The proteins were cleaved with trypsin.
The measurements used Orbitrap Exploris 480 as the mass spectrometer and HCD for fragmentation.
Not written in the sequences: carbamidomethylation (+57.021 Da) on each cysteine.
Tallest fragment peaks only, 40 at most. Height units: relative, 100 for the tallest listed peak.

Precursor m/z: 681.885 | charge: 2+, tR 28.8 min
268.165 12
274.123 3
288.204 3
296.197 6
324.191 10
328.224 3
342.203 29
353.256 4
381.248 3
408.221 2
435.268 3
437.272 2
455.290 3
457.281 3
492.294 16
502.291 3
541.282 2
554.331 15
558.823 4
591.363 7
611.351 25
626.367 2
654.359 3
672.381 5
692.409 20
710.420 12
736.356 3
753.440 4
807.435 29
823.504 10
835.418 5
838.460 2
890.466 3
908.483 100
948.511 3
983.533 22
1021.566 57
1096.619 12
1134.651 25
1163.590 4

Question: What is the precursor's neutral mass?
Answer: A neutral mass of 1361.755 Da follows from (m/z − 1.00728) × 2.

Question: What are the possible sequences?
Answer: EVIITDTVGFIR (0.99)

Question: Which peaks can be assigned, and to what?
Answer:
y2 288.204
y3 435.268
y4 492.294
y5 591.363
y6 692.409
y7 807.435
y8 908.483
y9 1021.566
y10 1134.651
b3 342.203
b4 455.290
y8-H2O 890.466
y10-H2O++ 558.823
b3-H2O 324.191
b4-H2O 437.272
internal IIT 328.224
Further peaks fit a co-eluting peptide: GPILCLVGPPGVGK, charge 2, m/z 682.39; its peaks: b3 268.165, b4 381.248, b5 541.282, y6 554.331, y7 611.351, b6 654.359, y8 710.420, y9 823.504, y10 983.533, y11 1096.619